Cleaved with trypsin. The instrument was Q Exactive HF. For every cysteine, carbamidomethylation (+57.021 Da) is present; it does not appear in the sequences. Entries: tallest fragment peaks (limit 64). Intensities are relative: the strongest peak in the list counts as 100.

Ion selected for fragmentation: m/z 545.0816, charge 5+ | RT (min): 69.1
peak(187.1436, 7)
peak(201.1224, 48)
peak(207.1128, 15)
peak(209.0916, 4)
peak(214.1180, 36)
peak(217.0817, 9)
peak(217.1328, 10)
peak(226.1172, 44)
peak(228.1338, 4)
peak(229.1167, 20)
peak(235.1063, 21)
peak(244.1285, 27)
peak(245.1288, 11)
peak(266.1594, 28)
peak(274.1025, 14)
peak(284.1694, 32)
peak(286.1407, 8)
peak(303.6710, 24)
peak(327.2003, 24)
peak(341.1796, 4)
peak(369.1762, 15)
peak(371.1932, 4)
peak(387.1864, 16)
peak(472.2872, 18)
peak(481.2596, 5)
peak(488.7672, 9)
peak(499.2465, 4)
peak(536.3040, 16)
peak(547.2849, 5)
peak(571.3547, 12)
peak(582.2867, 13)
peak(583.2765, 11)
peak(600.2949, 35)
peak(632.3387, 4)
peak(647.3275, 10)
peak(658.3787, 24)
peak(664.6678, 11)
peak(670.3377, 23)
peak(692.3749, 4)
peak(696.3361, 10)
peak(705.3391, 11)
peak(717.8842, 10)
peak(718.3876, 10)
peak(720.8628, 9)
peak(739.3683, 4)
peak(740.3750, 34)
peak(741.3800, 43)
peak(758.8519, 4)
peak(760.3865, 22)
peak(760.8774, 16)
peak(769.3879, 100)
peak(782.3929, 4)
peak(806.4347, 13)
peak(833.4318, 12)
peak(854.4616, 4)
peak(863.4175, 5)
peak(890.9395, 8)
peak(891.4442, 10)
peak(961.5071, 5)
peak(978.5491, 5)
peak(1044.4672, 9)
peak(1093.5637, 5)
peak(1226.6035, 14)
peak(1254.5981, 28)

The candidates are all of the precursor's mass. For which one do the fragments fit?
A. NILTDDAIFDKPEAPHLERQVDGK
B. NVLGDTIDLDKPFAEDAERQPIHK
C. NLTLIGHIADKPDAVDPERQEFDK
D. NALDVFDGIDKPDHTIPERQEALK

NVLGDTIDLDKPFAEDAERQPIHK, option B. A count of matched b and y ions gives 1 for A, 14 for B, 1 for C and 0 for D.

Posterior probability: 99%
What each peak is: 201.1224 (int(ID-CO)), 214.1180 (b2), 217.0817 (int(DT)), 217.1328 (int(PF-CO)), 226.1172 (int(QP)), 229.1167 (int(ID)), 244.1285 (int(DK)), 245.1288 (int(PF)), 266.1594 (y2-H2O), 274.1025 (int(GDT)), 284.1694 (y2), 327.2003 (b3), 341.1796 (int(DKP)), 387.1864 (int(LGDT)), 481.2596 (y8-NH3(2+)), 499.2465 (b5), 547.2849 (y9(2+)), 582.2867 (b6-H2O), 583.2765 (b6-NH3), 600.2949 (b6), 647.3275 (y11(2+)), 670.3377 (y17(3+)), 720.8628 (y12(2+)), 741.3800 (b14-H2O(2+)), 760.3865 (y13-H2O(2+)), 760.8774 (y13-NH3(2+)), 769.3879 (y13(2+)), 833.4318 (y14(2+)), 863.4175 (b16-H2O(2+)), 890.9395 (y15(2+)), 891.4442 (y15(2+) isotope), 961.5071 (y8-NH3), 978.5491 (y8), 1093.5637 (y9)